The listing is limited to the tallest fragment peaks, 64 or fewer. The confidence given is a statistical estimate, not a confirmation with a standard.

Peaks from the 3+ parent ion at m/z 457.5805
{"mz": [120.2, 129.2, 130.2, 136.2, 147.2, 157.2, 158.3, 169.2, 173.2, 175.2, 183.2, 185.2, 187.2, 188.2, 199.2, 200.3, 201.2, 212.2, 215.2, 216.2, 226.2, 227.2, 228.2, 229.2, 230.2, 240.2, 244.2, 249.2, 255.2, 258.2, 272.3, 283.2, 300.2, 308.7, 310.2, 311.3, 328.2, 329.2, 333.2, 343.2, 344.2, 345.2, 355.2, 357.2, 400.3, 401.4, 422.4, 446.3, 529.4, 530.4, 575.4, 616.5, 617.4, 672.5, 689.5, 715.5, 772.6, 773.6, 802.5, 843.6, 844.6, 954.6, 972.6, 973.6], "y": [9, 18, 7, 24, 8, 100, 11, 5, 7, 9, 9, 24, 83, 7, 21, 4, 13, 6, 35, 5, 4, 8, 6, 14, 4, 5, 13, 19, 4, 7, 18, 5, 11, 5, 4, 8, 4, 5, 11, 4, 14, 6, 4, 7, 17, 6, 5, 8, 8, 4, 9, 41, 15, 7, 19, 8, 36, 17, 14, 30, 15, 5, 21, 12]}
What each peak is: 175.2 = y1 +R | 272.3 = y2 +P | 400.3 = y3 +K | 529.4 = y4 +E | 616.5 = y5 +S | 308.7 = y5(2+) | 715.5 = y6 +V | 772.6 = y7 +G | 843.6 = y8 +A | 972.6 = y9 +E | 185.2 = b2 +AI | 255.2 = y2-NH3 | 954.6 = y9-H2O | 157.2 = a2 or y1-H2O | 300.2 = b3 or b6(2+) | 401.4 = y3+i | 617.4 = y5+i | 773.6 = y7+i | 844.6 = y8+i | 973.6 = y9+i
Peptide: AIDVEAGVSEKPR [almost certain, 99%]
PTMs: none
Chemical formula: C58H99N17O21
Monoisotopic mass: 1369.7201 Da
Precursor error: -0.3 ppm
Share of listed intensity explained: 45%
Backbone bonds with an ion: 10 of 12
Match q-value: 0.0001
Protein: Uncharacterized protein (408347, A0A7M7R2M2)
Location: 397-409
Order taken from the database: A1-I2, D3-V4

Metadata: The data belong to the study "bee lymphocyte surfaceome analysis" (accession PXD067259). The sample comes from Apis mellifera. The sample: material: hemocytes; extract: cell-surface tryptic shaving peptides. Peptides were produced with trypsin as the protease. For these measurements the instrument was Orbitrap Exploris 240 and fragmentation was done by HCD. Expect fragment mass errors of up to 0.5 m/z.